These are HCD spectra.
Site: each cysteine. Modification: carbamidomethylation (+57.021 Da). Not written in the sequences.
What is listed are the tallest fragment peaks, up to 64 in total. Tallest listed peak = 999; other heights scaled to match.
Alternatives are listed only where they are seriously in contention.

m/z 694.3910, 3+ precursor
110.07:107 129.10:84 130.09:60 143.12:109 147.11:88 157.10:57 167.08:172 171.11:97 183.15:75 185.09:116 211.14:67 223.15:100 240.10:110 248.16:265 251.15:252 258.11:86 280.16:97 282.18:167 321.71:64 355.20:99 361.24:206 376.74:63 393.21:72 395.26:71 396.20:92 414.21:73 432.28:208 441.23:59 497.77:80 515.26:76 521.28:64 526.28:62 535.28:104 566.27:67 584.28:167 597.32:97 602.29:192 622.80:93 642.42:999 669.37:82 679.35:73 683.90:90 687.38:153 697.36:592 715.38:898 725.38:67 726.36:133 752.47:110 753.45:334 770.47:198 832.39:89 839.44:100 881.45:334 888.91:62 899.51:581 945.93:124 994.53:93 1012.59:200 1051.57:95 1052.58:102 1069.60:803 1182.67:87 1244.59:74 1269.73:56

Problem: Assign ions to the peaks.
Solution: y(1) +K 147.11 | y(2) +T 248.16 | y(3) +L 361.24 | y(4) +A 432.28 | y(6) +PL 642.42 | y(6) 2+ 321.71 | y(7) +Q 770.47 | y(8) +E 899.51 | y(9) +L 1012.59 | y(12) +SLG 1269.73 | y(13) 2+ +P 683.90 | b(2) +HL 251.15 | b(3) +Y 414.21 | b(4) +T 515.26 | b(5) +S 602.29 | b(6) +L 715.38 | b(10) 2+ 535.28 | y(1)-H2O 129.10 | y(1)-NH3 130.09 | y(7)-H2O 752.47 | y(7)-NH3 753.45 | y(7)-H2O 2+ 376.74 | b(3)-H2O 396.20 | b(5)-H2O 584.28 | b(6)-H2O 697.36 | b(8)-H2O 881.45 | b(8)-H2O 2+ 441.23 | b(9)-H2O 994.53 | b(9)-H2O 2+ 497.77 | b(10)-H2O 2+ 526.28 | a(2) 223.15 | a(6) 687.38 | internal-LG-CO 143.12 | internal-PS-CO 157.10 | internal-PS-H2O 167.08 | internal-LG 171.11 | internal-LP-CO 183.15 | internal-PS 185.09 | internal-LP 211.14 | internal-EQ-H2O 240.10 | internal-EQ 258.11 | internal-PLA 282.18 | internal-PSLG 355.20 | internal-PLAL 395.26 | internal-PSLGLE 597.32 | immonium H 110.07

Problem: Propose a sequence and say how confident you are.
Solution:
1) HLYTSLPSLGLEQPLALTK 0.99